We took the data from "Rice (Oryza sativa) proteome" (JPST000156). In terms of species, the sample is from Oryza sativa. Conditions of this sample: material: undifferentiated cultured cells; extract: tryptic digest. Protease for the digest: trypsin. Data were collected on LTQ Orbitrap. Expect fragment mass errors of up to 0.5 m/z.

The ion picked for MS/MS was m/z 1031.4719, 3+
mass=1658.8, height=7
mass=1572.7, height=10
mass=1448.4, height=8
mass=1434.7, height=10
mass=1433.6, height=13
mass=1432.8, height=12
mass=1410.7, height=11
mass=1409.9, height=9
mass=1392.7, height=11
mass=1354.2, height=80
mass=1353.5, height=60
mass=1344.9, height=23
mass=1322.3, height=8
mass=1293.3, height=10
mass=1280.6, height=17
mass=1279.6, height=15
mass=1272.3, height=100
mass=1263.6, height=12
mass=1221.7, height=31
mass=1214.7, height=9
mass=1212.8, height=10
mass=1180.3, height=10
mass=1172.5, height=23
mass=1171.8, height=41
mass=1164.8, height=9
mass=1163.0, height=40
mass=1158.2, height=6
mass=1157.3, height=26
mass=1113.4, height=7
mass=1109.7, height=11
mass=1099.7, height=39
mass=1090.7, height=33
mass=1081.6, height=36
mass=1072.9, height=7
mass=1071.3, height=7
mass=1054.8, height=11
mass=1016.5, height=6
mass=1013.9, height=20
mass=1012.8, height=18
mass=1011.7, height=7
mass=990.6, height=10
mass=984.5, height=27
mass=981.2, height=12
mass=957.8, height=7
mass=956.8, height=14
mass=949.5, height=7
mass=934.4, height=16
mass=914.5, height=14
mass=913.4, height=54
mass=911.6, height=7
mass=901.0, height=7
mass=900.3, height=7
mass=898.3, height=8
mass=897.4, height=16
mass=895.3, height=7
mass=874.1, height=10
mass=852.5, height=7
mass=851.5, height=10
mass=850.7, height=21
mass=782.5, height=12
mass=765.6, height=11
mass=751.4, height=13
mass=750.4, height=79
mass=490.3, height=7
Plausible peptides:
- SGEIYTEDGVELVHEYGTEAYPFTTER (confidence 99%)
Theoretical neutral mass: 3091.3935 Da; Source protein: Probable nucleoredoxin 1-2 (Os03g0405900, Q7Y0F2); Location: 133-159; Species: Oryza sativa; Residues the ladder does not order: S1-I4, V10-E11, P22-R27
Peaks accounted for:
1272.3 → y22++
750.4 → y6+
1353.5 → y23++
913.4 → y7+
1171.8 → b21++
1163.0 → b21-H2O++
1099.7 → y19++
1081.6 → b20-H2O++
1090.7 → b20++
1221.7 → y21++
984.5 → y8+
1157.3 → y20++
1344.9 → b24++ or y23-H2O++
850.7 → y14++
934.4 → b9-H2O+
914.5 → y7+ 13C
956.8 → y16++
751.4 → y6+ 13C
782.5 → y13++
1054.8 → b19++
765.6 → b14++
1392.7 → b13+
990.6 → b18++
1180.3 → b11+
1214.7 → y10+
900.3 → y15++
895.3 → b8+
911.6 → b16++
1113.4 → y9+
1071.3 → y18++
1658.8 → b15+